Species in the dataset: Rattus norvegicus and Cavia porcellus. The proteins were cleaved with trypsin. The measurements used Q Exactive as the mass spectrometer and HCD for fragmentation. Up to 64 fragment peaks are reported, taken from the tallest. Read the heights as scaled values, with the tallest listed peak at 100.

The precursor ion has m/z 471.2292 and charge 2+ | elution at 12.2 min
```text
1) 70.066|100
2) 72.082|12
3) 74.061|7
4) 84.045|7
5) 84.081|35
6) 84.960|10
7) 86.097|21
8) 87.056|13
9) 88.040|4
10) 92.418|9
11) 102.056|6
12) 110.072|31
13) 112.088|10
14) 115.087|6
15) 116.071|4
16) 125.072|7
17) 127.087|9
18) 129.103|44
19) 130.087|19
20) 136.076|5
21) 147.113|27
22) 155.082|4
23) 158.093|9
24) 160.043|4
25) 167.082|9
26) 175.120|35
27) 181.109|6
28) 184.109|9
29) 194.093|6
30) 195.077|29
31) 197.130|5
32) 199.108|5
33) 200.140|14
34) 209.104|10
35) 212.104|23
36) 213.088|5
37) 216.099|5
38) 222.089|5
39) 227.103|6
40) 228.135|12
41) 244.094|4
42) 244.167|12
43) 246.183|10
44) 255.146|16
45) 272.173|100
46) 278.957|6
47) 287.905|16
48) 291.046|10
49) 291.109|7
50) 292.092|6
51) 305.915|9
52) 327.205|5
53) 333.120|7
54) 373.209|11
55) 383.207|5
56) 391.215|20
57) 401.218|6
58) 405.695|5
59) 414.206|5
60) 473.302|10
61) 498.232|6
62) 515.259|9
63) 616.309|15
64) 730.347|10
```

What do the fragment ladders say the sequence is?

The precursor, m/z 471.2292 with charge state 2+, has neutral mass 940.444 Da.

y-ion series, C-terminus onward, starting at 19.018 (water plus a proton):
y1 175.120: +156.102 = R
y2 272.173: +97.053 = P
y3 401.218: +129.045 = E
y4 515.259: +114.041 = N
y5 616.309: +101.050 = T
y6 730.347: +114.038 = N
How far from the last y ion to MH+? 211.10 = a gap consistent with N + P

Reading, N- to C-terminus: [gap 211.10]NTNEPR (unresolved stretches are given as masses).

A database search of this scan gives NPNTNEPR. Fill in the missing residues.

- NP: calculated 211.096, observed 211.10
The whole peptide comes to 940.436 Da, against 940.444 measured.

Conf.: 0.99
Annotated peaks:
70.066 → Imm-P
74.061 → Imm-T
84.045 → Imm-E-18
87.056 → a1
102.056 → Imm-E
112.088 → Imm-R-17
158.093 → y1-17
175.120 → y1
184.109 → a2
194.093 → b2-18
195.077 → b2-17
199.108 → internal-EP-28
212.104 → b2
216.099 → internal-NT
227.103 → internal-EP
244.094 → internal-NE
255.146 → y2-17
272.173 → y2
383.207 → y3-18
401.218 → y3
405.695 → y7-17^2
414.206 → y7^2
498.232 → y4-17
515.259 → y4
616.309 → y5
730.347 → y6